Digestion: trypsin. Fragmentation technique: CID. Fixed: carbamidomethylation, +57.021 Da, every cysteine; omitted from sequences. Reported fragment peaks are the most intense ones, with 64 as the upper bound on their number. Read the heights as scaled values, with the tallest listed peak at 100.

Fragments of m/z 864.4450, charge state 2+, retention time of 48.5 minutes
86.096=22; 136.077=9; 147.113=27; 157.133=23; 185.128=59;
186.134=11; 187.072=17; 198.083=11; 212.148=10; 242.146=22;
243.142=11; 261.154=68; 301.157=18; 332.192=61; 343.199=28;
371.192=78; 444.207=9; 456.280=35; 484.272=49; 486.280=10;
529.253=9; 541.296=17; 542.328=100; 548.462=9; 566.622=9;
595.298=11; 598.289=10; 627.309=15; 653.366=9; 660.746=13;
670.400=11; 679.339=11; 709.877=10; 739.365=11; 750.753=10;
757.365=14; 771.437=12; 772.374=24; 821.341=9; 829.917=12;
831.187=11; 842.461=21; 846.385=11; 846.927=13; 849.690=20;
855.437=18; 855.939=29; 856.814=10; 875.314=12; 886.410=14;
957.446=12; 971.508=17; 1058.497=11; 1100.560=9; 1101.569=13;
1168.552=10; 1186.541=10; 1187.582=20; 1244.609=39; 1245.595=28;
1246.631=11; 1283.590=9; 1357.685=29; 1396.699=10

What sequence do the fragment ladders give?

Since the precursor at m/z 864.4450 has charge 2+, its neutral mass is 1726.875 Da.

In the y series, reading runs from the C-terminus and begins at water plus a proton (19.018):
y1 147.113: +128.095 = K
y2 261.154: +114.041 = N
y3 332.192: +71.038 = A
y5 542.328: +210.136 = possibly L/I + P
y6 670.400: +128.072 = Q
y7 771.437: +101.037 = T
y8 842.461: +71.024 = A
y9 971.508: +129.047 = E
y10 1100.560: +129.052 = E
y11 1187.582: +87.022 = S
y12 1244.609: +57.027 = G
y13 1357.685: +113.076 = L/I
Last y ion to MH+: 370.20 = a gap, not read here

b fragments, read from the N-terminus, starting with one proton (1.007):
b2 185.128: +184.121 = possibly A + L/I
b3 242.146: +57.018 = G
b4 371.192: +129.046 = E
b5 484.272: +113.080 = L/I
b6 541.296: +57.024 = G
b8 757.365: +216.069 = possibly D + T, or E + S
b9 886.410: +129.045 = E
b10 957.446: +71.036 = A
b11 1058.497: +101.051 = T
b12 1186.541: +128.044 = Q
b13 1283.590: +97.049 = P

The complement of y 332.192 lies 113.11 from b 1283.590: L/I

Reading, N- to C-terminus: {184.121}GELGSEEATQPLANK (unresolved stretches are given as masses). I and L are not distinguished.

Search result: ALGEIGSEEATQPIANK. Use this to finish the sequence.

184.121 Da is AL, whose residues add up to 184.121.
The whole peptide comes to 1726.874 Da, against 1726.875 measured.

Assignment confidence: 99%
Marked peaks:
y1 +K	147.113
y2 +N	261.154
y3 +A	332.192
y5 +PI	542.328
y6 +Q	670.400
y7 +T	771.437
y8 +A	842.461
y9 +E	971.508
y10 +E	1100.560
y11 +S	1187.582
y12 +G	1244.609
y13 +I	1357.685
y13++	679.339
y15++ +GE	772.374
b2 +AL	185.128
b3 +G	242.146
b4 +E	371.192
b5 +I	484.272
b6 +G	541.296
b8 +SE	757.365
b9 +E	886.410
b10 +A	957.446
b11 +T	1058.497
b12 +Q	1186.541
b13 +P	1283.590
b14 +I	1396.699
y2-H2O	243.142
y6-NH3	653.366
b8-H2O	739.365
b12-H2O	1168.552
a2	157.133
a5	456.280
precursor-H2O++	855.437
precursor-NH3++	855.939
int. GE	187.072
imm L/I	86.096